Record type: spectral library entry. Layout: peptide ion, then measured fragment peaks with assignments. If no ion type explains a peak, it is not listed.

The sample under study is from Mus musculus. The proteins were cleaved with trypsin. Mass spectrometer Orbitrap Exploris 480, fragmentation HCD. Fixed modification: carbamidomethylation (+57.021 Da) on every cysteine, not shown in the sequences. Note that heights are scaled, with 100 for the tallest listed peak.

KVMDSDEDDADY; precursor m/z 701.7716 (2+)
136.0758 62 Imm-Y
159.0762 8 internal DA-CO
182.0812 100 y1
187.0704 15 internal DA
203.0658 4 internal DS
228.1688 5 b2
231.0599 9 internal DD
279.0963 10 y2-H2O
297.1081 57 y2
302.0965 13 internal DDA
359.2075 14 b3
368.1449 5 y3
474.2343 18 b4
518.1991 7 b9++
561.2734 5 b5
676.2941 18 b6
805.3363 13 b7
920.3661 21 b8
1017.3768 11 b9-H2O
1035.3917 52 b9
1088.4241 6 b10-H2O
1106.4362 31 b10
1203.4562 6 b11-H2O
1204.4658 7 b11-H2O isotope
1221.4622 74 b11
Certainty: 99%

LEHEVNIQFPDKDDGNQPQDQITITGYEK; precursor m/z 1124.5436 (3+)
110.0712 18 Imm-H
129.1021 10 y1-H2O
147.1128 12 y1
267.1089 11 internal EH
276.1577 13 y2
380.1927 27 b3
496.2399 29 y4
509.2362 42 b4
597.2882 57 y5
608.3043 43 b5
696.8547 48 y12++
710.3713 19 y6
722.3483 30 b6
811.4194 44 y7
835.4338 48 b7
840.8934 18 b14++
924.4970 15 y8
926.4323 16 b16++
963.4924 49 b8
981.9481 17 b17-NH3++
990.4589 56 b17++
1025.4883 19 y18++
1043.8336 40 y27+++
1052.5615 22 y9
1110.5575 64 b9
1118.5286 20 precursor-H2O+++
1118.8644 46 precursor-NH3+++
1131.5375 54 y20++
1160.5353 12 b20++
1167.5890 20 y10
1205.0660 26 y21++
1260.5864 22 y22-NH3++
1269.1000 16 y22++
1281.1179 10 b22++
1295.6423 9 y11
1322.6232 15 b11
1374.1570 8 y24-NH3++
1379.6676 8 b24-NH3++
1382.6621 31 y24++
1392.7046 100 y12
1432.1964 23 y25++
1496.7095 14 y26++
1565.7559 10 b13
1691.8315 10 y15
1979.9301 9 b17
Certainty: 99%

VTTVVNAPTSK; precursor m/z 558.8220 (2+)
129.1023 26 y1-H2O
130.0864 15 y1-NH3
147.1132 25 y1
173.1287 61 a2
183.1129 23 b2-H2O
201.1237 73 b2
284.1615 37 b3-H2O
432.2466 42 y4
503.2841 17 y5
716.3958 100 y7
815.4641 38 y8
916.5107 68 y9
Certainty: 90%

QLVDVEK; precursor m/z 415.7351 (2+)
129.1023 100 y1-H2O
130.0867 8 y1-NH3
147.1130 14 y1
214.1551 6 a2
224.1400 4 b2-H2O
225.1246 4 b2-NH3
258.1438 6 y2-H2O
276.1538 6 y2
295.1638 3 y5++
375.2253 8 y3
406.7301 23 precursor-H2O++
438.2378 7 b4-H2O
490.2506 18 y4
537.3085 4 b5-H2O
589.3151 20 y5
666.3494 4 b6-H2O
702.4019 3 y6
Certainty: 99%

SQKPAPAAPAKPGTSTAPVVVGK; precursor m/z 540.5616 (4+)
129.1024 100 y1-H2O
147.1130 19 y1
204.1345 19 y2
216.0984 24 b2
299.6996 43 y6++
303.2039 19 y3
305.1704 28 b6++
340.6929 31 b7++
376.2081 18 b8++
470.2766 31 y15+++
512.2857 24 b5
598.3961 60 y6
620.8675 19 y13++
680.3746 42 b7
704.9138 78 y15++
751.4105 27 b8
1112.6322 54 y12
Certainty: 99%